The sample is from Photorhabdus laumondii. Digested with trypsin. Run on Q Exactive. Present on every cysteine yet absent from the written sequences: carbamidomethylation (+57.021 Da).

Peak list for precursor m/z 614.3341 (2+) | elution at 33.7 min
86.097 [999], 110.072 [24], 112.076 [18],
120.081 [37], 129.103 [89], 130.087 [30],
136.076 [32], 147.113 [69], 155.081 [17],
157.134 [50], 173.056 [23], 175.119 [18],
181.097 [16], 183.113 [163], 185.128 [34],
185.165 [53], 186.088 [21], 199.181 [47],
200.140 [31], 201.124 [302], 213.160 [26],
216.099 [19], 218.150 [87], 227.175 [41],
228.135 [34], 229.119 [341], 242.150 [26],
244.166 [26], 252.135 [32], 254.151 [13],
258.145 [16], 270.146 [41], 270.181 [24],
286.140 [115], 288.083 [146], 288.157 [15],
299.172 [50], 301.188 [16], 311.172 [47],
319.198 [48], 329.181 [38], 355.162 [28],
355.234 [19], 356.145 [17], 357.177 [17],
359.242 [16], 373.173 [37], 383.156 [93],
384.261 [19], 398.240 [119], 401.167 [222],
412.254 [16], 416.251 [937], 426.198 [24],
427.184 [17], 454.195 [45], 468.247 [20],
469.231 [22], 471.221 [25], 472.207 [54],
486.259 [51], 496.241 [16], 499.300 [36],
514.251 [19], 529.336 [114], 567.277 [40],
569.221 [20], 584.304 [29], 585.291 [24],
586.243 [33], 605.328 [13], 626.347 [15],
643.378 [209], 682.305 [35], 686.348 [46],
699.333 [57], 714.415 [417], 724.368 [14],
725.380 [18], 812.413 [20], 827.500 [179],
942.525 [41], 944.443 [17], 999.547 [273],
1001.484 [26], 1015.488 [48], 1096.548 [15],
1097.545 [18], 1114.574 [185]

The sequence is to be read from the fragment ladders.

Converting the precursor at m/z 614.3341 (2+) to neutral mass gives 1226.654 Da.

y-ion ladder, read starting at the C-terminus, from H2O plus a proton (19.018):
y1 147.113: +128.095 = K
y2 218.150: +71.037 = A
y3 319.198: +101.048 = T
y4 416.251: +97.053 = P
y5 529.336: +113.085 = L/I
y6 643.378: +114.042 = N
y7 714.415: +71.037 = A
y8 827.500: +113.085 = L/I
y9 942.525: +115.025 = D
y10 999.547: +57.022 = G
y11 1114.574: +115.027 = D
From the end of the y ladder to the whole peptide (MH+): 113.09 = L/I

b series | from N-terminus | start H+ (1.007):
b2 229.119: +228.112 = perhaps D + L/I, or E + V, or M + P (order unknown)
b3 286.140: +57.021 = G
b4 401.167: +115.027 = D
b5 514.251: +113.084 = L/I
b6 585.291: +71.040 = A
b7 699.333: +114.042 = N
b8 812.413: +113.080 = L/I

LDGDLANIPTAK is the matched peptide, and its calculated mass is 1226.651 Da. The mass differences alone cannot distinguish L from I.

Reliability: 0.99
Peak labels: 86.097 imm. L/I, 416.251 y4, 714.415 y7, 229.119 b2, 201.124 a2, 999.547 y10, 401.167 b4, 643.378 y6, 1114.574 y11, 827.500 y8, 288.083 internal DGD, 398.240 y4-H2O, 286.140 b3, 529.336 y5, 383.156 b4-H2O, 129.103 y1-H2O, 218.150 y2, 147.113 y1, 699.333 b7, 486.259 a5, 299.172 internal LAN, 157.134 internal LA-CO, 319.198 y3, 270.146 internal PTA, 942.525 y9, 567.277 b6-H2O, 373.173 a4, 682.305 b7-NH3, 185.128 internal LA, 228.135 internal NI, 252.135 internal PTA-H2O, 200.140 y2-H2O, 130.087 y1-NH3, 585.291 b6, 173.056 internal DG, 186.088 internal AN, 812.413 b8, 514.251 b5, 1097.545 y11-NH3, 357.177 internal GDLA, 496.241 b5-H2O, 301.188 y3-H2O, 412.254 internal LANI, 258.145 a3, 626.347 y6-NH3, 605.328 parent-H2O²⁺